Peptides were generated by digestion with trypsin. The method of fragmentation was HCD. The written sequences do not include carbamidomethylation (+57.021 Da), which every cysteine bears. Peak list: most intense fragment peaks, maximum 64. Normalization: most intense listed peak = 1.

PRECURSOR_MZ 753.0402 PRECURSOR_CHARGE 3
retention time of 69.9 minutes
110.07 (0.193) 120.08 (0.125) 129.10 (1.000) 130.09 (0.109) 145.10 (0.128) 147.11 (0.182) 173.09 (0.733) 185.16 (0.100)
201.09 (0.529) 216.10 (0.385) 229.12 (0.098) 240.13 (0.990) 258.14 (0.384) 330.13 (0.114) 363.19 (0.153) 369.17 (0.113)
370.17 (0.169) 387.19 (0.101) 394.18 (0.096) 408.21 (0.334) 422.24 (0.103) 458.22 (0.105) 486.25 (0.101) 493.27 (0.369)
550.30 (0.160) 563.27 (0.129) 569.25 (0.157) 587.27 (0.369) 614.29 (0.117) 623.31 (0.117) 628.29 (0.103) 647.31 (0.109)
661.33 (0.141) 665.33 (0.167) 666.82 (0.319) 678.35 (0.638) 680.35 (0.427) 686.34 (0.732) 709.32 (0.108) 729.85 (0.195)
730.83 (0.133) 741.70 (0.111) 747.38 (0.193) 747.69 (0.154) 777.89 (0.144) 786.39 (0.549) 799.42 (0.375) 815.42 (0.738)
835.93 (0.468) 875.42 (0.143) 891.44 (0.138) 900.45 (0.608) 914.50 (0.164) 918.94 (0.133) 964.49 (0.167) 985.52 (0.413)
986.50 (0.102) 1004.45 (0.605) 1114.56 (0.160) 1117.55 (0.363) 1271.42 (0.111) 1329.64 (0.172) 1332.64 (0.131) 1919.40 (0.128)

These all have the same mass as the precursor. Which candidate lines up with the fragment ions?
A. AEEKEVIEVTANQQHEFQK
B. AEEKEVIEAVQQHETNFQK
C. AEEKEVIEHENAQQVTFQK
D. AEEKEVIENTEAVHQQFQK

D fits best. Match counts for b and y ions: 15 for A, 15 for B, 15 for C and 21 for D.

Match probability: 99%
Peak annotations:
ion	m/z
imm(H)	110.07
imm(F)	120.08
y_1-H2O	129.10
y_1-NH3	130.09
y_1	147.11
a_2	173.09
b_2	201.09
NT internal	216.10
EV internal	229.12
y_2-NH3	258.14
b_3	330.13
EEK-H2O internal	369.17
EEK internal	387.19
y_6++	408.21
y_3	422.24
b_4	458.22
y_8++	493.27
y_4	550.30
b_10-H2O++	563.27
b_5-H2O	569.25
b_5	587.27
b_11-NH3++	628.29
y_5-NH3	661.33
y_11++	665.33
y_5	678.35
b_6	686.34
y_12++	729.85
y_13-NH3++	777.89
y_13++	786.39
b_7	799.42
y_6	815.42
y_14++	835.93
y_15-H2O++	891.44
y_15++	900.45
y_16++	964.49
y_8	985.52
y_9	1114.56